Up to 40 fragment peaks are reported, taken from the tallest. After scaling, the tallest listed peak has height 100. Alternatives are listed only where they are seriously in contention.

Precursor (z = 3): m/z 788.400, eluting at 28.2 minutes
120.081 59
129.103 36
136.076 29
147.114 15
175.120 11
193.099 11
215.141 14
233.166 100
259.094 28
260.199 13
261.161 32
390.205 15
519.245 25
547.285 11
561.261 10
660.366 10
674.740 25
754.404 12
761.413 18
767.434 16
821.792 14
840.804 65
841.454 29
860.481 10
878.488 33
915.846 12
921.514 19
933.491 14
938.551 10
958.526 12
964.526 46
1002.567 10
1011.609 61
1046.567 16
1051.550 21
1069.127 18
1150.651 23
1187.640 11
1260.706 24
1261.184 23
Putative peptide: MVNIAM[Oxidation]HGHNPVLSEMVVAAAR (confidence 30%); M[Oxidation]VNIAMHGHNPVLSEMVVAAAR (confidence 30%); none of these (confidence 40%)
The fragments leave the site open.
Neutral mass: 2362.178 Da
Fragment matches, assuming the first:
- y1, 175.120
- b10++, 561.261
- y9, 933.491
- y10, 1046.567

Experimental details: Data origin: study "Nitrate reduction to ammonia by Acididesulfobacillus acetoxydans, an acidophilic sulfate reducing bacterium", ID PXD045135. Sample from Acididesulfobacillus acetoxydans. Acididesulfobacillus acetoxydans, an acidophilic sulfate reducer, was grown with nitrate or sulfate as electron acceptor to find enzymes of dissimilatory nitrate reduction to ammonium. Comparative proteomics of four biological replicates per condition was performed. The peptides come from proteins digested with trypsin. Fragmentation: HCD; instrument: Orbitrap Exploris 480.